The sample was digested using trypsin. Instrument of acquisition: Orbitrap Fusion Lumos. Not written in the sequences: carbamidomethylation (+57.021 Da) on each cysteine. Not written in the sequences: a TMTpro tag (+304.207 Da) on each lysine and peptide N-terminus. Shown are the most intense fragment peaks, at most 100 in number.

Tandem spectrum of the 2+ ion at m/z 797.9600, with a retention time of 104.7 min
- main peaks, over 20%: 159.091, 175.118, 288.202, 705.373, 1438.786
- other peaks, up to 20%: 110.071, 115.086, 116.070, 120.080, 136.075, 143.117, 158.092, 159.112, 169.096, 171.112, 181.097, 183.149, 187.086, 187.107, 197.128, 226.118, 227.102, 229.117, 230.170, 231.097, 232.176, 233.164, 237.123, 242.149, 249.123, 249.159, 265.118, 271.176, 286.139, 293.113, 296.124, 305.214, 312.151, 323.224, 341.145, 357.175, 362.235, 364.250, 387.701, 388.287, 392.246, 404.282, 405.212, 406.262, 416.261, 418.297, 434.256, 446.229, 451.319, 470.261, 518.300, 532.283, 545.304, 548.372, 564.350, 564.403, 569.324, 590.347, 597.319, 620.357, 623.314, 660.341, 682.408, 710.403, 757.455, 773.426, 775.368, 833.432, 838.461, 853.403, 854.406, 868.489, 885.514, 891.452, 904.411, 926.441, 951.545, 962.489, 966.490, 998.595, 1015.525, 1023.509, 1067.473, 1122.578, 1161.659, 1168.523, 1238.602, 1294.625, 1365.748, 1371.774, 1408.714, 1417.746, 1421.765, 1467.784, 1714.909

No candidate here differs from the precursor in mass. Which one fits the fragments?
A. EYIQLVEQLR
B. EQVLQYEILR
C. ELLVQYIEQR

The answer is EYIQLVEQLR, option A.

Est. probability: 99%
Peak identities:
| m/z | ion |
|---|---|
| 136.075 | imm. Y |
| 158.092 | y1-NH3 |
| 175.118 | y1 |
| 271.176 | y2-NH3 |
| 288.202 | y2 |
| 305.214 | cleaved tag |
| 357.175 | internal-VEQ |
| 405.212 | internal-YIQ |
| 406.262 | a1 |
| 416.261 | y3 |
| 434.256 | b1 |
| 470.261 | internal-QLVE |
| 518.300 | internal-YIQL |
| 545.304 | y4 |
| 569.324 | a2 |
| 597.319 | b2 |
| 682.408 | a3 |
| 710.403 | b3 |
| 757.455 | y6 |
| 838.461 | b4 |
| 868.489 | y7-NH3 |
| 885.514 | y7 |
| 951.545 | b5 |
| 998.595 | y8 |
| 1161.659 | y9 |
Probably co-isolated: SPTDWALFTYEGNSNDIR (3+, m/z 797.39): b3 590.347, b4 705.373, y7 775.368, b5 891.452, y8 904.411, b6 962.489, y9 1067.473, y10 1168.523